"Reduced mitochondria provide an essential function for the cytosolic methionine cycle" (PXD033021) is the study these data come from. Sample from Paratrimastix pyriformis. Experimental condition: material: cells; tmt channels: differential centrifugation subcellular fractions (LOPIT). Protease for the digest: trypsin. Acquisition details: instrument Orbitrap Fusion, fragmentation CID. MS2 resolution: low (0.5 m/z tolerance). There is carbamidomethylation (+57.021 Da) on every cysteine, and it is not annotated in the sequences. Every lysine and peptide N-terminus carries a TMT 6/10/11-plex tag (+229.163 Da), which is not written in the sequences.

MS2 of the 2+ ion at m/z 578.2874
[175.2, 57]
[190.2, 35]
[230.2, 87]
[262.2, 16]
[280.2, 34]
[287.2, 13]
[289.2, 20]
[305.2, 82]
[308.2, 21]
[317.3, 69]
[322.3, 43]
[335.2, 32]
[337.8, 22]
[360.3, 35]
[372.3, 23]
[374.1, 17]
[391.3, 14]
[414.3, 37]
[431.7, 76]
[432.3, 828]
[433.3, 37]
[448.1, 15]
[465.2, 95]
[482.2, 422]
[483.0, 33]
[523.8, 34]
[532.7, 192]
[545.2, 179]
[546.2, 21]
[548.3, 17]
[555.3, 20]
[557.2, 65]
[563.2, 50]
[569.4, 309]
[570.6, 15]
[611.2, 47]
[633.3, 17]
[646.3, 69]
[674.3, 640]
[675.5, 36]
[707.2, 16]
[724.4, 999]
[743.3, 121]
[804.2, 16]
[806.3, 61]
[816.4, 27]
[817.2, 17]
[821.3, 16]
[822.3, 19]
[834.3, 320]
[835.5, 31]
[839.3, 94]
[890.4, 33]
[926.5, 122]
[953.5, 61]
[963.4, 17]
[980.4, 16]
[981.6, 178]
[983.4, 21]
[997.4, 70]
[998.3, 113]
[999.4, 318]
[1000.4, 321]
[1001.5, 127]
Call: SDLECFR
Conf.: confident, 99%
Molecular formula: C46[13C]4H79N12[15N]O16S; Monoisotopic mass: 1154.5593 Da; Precursor error: +0.8 ppm; Explained intensity: 68%; Backbone bonds with an ion: 6 of 6; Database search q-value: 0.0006; Protein: Uncharacterized protein (PAPYR_6440, A0ABQ8UF94); Measured neutral mass: 1154.560 Da
Ions assigned:
y1 175.2
y2 322.3
y3 482.2
y4 611.2
y5 724.4
y6 839.3
b1 317.3
b2 432.3
b3 545.2
b4 674.3
b5 834.3
b6 981.6
y2-NH3 305.2
y3-NH3 465.2
b2-H2O 414.3
b5-H2O 816.4
b6-H2O 963.4
a1 289.2
a4 646.3
a5 806.3
a6 953.5
p-H2O++ 569.4
b2 iso1 433.3
y3 iso1 483.0
b3 iso1 546.2
b5 iso1 835.5